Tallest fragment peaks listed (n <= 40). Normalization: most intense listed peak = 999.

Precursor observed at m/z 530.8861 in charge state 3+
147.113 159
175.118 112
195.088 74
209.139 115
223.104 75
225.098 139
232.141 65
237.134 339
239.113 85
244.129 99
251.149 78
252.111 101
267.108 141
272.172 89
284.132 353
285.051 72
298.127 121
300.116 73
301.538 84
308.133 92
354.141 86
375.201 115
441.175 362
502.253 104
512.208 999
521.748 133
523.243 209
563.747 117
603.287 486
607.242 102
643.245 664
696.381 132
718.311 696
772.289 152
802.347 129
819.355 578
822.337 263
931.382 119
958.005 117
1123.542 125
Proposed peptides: {"SSHEAMETDNNNNK": 0.99}
Mods: none
Theoretical neutral mass: 1589.6376 Da
Bond coverage: 8 of 13
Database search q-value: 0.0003
Peptide ends: one end was not made by the enzyme
Ion assignments: b(5) at 512.21, y(6) at 718.31, b(6) at 643.25, y(7) at 819.36, y(5) at 603.29, b(4) at 441.18, a(3) at 284.13, y(1) at 147.11, b(7) at 772.29, internal-HE at 267.11, internal-SH at 225.10, y(7)-NH3 at 802.35, y(8)-NH3 at 931.38, y(3) at 375.20, y(2)-NH3 at 244.13, internal-SHE at 354.14, internal-HE-CO at 239.11

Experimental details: organism=Arabidopsis thaliana. The digest was prepared with trypsin.